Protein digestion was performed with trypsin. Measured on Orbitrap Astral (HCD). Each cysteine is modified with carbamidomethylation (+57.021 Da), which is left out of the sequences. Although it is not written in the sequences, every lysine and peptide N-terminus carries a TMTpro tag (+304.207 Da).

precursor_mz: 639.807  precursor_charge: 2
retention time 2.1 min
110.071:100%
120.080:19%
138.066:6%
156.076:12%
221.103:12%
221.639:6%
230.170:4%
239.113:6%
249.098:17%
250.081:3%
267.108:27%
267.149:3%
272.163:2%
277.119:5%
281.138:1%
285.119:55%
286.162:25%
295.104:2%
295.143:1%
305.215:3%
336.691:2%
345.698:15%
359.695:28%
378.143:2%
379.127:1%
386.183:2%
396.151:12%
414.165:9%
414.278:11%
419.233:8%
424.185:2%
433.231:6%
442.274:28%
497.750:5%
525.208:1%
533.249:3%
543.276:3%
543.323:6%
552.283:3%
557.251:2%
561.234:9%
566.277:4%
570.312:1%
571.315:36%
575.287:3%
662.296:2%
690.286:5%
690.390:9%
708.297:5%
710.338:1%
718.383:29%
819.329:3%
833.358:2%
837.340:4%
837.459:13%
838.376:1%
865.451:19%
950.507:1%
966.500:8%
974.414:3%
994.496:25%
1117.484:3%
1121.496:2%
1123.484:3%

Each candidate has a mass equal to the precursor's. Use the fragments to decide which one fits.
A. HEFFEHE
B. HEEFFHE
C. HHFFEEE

Answer: A

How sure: 99%
Explained peaks: 110.07 is imm(H); 120.08 is imm(F); 267.11 is y2-H2O; 267.15 is int(FF-CO); 277.12 is int(EF); 285.12 is y2; 295.14 is int(FF); 305.22 is cleaved tag; 396.15 is y3-H2O; 414.17 is y3; 414.28 is a1; 424.19 is int(EFF); 433.23 is b4(2+); 442.27 is b1; 497.75 is b5(2+); 543.32 is a2; 561.23 is y4; 566.28 is b6(2+); 571.32 is b2; 690.29 is y5-H2O; 690.39 is a3; 708.30 is y5; 718.38 is b3; 819.33 is y6-H2O; 837.34 is y6; 837.46 is a4; 865.45 is b4; 966.50 is a5; 994.50 is b5